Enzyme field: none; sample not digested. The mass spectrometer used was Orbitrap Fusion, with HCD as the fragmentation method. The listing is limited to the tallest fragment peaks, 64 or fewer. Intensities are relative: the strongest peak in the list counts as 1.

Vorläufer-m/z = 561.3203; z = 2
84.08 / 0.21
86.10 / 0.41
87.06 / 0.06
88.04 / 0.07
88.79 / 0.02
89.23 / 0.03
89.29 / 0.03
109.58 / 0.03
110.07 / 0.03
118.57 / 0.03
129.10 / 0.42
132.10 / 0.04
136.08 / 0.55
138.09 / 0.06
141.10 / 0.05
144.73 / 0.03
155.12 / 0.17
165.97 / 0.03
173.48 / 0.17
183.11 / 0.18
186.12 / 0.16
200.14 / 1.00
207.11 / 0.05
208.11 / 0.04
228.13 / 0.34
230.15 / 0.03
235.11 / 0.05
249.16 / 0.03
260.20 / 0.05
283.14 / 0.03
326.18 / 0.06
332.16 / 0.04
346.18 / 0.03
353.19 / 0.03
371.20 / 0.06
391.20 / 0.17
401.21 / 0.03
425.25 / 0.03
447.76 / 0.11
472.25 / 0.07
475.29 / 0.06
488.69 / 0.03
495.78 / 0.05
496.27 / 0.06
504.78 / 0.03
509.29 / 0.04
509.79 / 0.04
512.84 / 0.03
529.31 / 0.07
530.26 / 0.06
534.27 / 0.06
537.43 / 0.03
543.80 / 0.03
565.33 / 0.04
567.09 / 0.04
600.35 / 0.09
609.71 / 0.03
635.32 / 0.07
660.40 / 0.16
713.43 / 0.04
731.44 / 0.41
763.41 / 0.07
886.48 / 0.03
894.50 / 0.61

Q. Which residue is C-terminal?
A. Leucine or isoleucine, written L/I.

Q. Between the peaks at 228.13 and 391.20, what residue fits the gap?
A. The spacing of 163.07 matches tyrosine (Y), whose residue mass is 163.06.

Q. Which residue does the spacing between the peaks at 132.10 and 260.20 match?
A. The two peaks differ by 128.10; this matches lysine (K), residue mass 128.09.

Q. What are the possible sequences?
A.
- NLYAGKNTKI | 0.99

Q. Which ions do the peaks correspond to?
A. {"immonium K-NH3": 84.08, "immonium L/I": 86.10, "a1+": 87.06, "y1+": 132.10, "immonium Y": 136.08, "internal GK": 186.12, "a2+": 200.14, "internal YA-CO": 207.11, "b2+": 228.13, "internal TK": 230.15, "internal YA": 235.11, "y2+": 260.20, "internal AGKN": 371.20, "b3+": 391.20, "internal GKNT": 401.21, "y8++": 447.76, "y4+": 475.29, "b9++": 495.78, "b9++ 13C": 496.27, "y6+": 660.40, "y7-H2O+": 713.43, "y7+": 731.44, "y8+": 894.50}

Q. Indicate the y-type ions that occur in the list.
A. y1, y2, y4, y6, y7 and y8.

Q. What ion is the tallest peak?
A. m/z 200.14 = a2+; the first 2 residues (NL), charge 1+, minus CO.